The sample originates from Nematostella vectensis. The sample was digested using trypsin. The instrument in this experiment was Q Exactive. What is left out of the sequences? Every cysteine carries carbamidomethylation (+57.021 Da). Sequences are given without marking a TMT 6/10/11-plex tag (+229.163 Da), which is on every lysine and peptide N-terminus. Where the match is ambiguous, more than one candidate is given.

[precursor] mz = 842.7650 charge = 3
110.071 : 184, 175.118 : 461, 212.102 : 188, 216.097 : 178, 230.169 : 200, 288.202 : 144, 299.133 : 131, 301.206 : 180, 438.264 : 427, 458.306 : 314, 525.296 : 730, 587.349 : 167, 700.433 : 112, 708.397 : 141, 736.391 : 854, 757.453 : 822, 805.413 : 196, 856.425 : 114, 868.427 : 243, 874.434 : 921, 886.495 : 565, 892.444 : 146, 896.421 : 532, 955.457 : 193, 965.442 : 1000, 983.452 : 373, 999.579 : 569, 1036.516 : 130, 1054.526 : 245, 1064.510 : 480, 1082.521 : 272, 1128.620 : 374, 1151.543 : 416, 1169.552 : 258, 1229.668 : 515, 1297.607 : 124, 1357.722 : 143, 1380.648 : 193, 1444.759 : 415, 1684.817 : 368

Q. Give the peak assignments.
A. 110.07 [imm. H]; 175.12 [y1]; 212.10 [int PN]; 216.10 [int SQ]; 230.17 [tag ion]; 288.20 [y2]; 299.13 [int SPN]; 301.21 [b1]; 438.26 [b2]; 458.31 [y4]; 525.30 [b3]; 587.35 [y5]; 700.43 [y6]; 708.40 [a5]; 736.39 [b5]; 757.45 [y7]; 868.43 [a6]; 886.50 [y8]; 896.42 [b6]; 955.46 [a7]; 965.44 [b7-H2O]; 983.45 [b7]; 999.58 [y9]; 1054.53 [a8]; 1064.51 [b8-H2O]; 1082.52 [b8]; 1128.62 [y10]; 1151.54 [b9-H2O]; 1169.55 [b9]; 1229.67 [y11]; 1297.61 [b10]; 1357.72 [y12]; 1380.65 [b11-H2O]; 1444.76 [y13]

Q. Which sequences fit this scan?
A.
1. AHSPNCSVSQTELEGLEAVLR (99%)

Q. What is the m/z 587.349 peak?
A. The signal at m/z 587.349 corresponds to y5, namely the last 5 residues (EAVLR), charge 1+.

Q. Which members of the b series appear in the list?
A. b1, b2, b3, b5, b6, b7, b8, b9 and b10.

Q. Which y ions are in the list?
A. y1, y2, y4, y5, y6, y7, y8, y9, y10, y11, y12 and y13.

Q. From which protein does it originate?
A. Nuclear pore complex protein Nup205 (NEMVEDRAFT_v1g137206, A7SXW2), residues 566 to 586.